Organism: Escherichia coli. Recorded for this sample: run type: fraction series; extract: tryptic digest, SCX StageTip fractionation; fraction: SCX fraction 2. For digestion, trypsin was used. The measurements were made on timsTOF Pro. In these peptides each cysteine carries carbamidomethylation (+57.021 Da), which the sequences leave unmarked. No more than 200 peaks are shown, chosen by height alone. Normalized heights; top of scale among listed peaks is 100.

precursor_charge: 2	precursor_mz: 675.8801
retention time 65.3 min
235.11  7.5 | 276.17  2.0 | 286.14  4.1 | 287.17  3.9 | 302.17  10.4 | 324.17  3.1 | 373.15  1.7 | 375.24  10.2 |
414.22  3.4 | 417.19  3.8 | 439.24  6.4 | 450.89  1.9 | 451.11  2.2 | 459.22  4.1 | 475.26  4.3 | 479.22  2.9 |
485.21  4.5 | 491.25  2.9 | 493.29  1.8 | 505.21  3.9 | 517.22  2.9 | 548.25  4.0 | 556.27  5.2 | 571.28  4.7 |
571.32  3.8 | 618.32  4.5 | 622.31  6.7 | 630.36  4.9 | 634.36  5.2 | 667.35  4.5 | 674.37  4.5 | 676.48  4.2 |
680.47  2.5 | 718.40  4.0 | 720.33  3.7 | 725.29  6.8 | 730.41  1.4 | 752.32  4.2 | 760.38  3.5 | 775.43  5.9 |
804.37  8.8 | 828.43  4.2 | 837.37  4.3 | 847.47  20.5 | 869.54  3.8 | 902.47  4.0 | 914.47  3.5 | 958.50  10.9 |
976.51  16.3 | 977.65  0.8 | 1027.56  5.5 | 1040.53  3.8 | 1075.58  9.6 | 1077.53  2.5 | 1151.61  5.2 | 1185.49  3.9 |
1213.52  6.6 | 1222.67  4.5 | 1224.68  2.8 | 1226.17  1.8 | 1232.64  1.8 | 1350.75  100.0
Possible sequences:
  KFVEGGQLGIFR, 90%
Modified residues: none
Formula: C63H99N17O16
Calculated mass: 1349.7456 Da
Intensity explained: 47%
Bonds covered: 5 of 11
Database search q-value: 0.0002
Protein match: Hydrogenase-1 large chain (hyaB, P0ACD8)
Species: Escherichia coli
Explained peaks:
- y(8), 847.47
- y(9), 976.51
- y(10), 1075.58
- y(11), 1222.67
- b(2), 276.17
- b(3), 375.24
- b(6), 618.32
- y(4)-NH3, 475.26
- y(9)-H2O, 958.50
- precursor-NH3^2, 667.35
- precursor, 1350.75